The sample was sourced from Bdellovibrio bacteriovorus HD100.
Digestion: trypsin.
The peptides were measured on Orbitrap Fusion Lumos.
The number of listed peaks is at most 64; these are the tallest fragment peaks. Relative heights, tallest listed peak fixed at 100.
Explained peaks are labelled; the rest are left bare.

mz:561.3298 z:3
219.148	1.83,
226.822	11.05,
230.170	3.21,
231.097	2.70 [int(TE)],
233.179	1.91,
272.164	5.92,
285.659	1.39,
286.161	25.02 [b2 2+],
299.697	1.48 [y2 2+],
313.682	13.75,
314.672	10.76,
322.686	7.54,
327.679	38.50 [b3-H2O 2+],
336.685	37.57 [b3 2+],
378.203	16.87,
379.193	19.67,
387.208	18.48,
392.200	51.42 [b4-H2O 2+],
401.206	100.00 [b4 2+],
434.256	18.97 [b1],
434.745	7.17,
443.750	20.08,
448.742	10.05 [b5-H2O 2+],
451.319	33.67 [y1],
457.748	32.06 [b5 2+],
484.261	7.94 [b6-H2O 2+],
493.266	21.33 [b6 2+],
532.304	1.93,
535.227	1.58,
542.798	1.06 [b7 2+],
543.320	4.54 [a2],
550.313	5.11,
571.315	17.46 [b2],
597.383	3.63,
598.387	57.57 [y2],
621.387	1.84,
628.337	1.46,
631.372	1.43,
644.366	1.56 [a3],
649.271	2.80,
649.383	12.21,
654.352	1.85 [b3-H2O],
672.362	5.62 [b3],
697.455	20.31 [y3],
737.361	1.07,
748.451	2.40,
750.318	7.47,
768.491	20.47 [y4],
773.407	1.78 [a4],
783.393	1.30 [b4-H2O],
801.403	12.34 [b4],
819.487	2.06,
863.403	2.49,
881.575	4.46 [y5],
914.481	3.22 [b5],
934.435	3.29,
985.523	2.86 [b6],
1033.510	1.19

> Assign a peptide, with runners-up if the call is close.
(+304.21)-EHTEIAVFK(+304.21) [99%]

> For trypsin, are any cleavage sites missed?
It has none.

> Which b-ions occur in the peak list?
b1, b2, b3, b4, b5, b6 and b7.

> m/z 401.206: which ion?
Identity of m/z 401.206: b4 2+ - the first 4 residues (EHTE), charge 2+.

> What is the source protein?
FHA domain-containing protein (Bd0472, Q6MQJ4), residues 43 to 51.